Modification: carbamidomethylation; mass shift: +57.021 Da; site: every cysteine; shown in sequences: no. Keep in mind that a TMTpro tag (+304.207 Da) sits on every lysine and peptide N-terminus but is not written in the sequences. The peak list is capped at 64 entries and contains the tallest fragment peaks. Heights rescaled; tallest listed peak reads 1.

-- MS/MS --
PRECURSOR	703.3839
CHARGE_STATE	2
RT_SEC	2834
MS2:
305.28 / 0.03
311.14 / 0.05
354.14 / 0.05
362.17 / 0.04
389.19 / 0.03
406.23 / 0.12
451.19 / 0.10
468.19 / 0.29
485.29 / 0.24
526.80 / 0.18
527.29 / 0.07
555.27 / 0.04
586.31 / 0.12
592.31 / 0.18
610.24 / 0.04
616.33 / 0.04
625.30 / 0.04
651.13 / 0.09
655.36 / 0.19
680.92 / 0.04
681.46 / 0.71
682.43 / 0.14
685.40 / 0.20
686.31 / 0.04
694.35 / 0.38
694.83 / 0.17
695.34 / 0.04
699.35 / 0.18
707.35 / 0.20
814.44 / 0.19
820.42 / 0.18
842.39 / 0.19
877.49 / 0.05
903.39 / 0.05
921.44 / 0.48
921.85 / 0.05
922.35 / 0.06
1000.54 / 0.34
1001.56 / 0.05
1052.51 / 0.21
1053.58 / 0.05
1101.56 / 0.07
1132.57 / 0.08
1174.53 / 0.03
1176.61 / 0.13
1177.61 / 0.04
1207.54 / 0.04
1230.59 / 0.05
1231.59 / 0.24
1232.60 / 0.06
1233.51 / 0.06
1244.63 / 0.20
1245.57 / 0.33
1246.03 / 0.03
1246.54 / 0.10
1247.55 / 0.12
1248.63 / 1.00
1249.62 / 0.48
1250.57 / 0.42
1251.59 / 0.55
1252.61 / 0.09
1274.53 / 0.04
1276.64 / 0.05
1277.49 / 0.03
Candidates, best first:
- TGEDITPNVR (99%)
Molecular formula: C53[13C]7H101N15[15N]2O21
Precursor error: -0.1 ppm
Bonds covered: 7 of 9
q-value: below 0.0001
From protein: DNA ligase (ligA, A0A291QFV7)
Position in protein: 149-158
Species: Streptomyces formicae
Fragment annotation: 406.23 [b1], 468.19 [y4-NH3], 485.29 [y4], 586.31 [y5], 592.31 [b3], 694.35 [parent-H2O++], 699.35 [y6], 707.35 [b4], 814.44 [y7], 820.42 [b5], 903.39 [b6-H2O], 921.44 [b6], 1000.54 [y9], 1001.56 [y9 13C], 1132.57 [b8], 1231.59 [b9], 1232.60 [b9 13C]

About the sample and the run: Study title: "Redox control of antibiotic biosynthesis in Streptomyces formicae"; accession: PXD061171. Sample source (organism): Streptomyces formicae. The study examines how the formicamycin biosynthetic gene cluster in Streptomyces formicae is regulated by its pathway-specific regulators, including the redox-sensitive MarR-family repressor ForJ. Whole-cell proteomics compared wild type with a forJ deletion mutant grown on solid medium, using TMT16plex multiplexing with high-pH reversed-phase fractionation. The sample: material: whole-cell biomass; medium: SFM agar; time: 5 days growth. The protein sample was treated with trypsin for digestion. Recorded with CID fragmentation (instrument: Orbitrap Eclipse). Fragment tolerance: 0.5 m/z.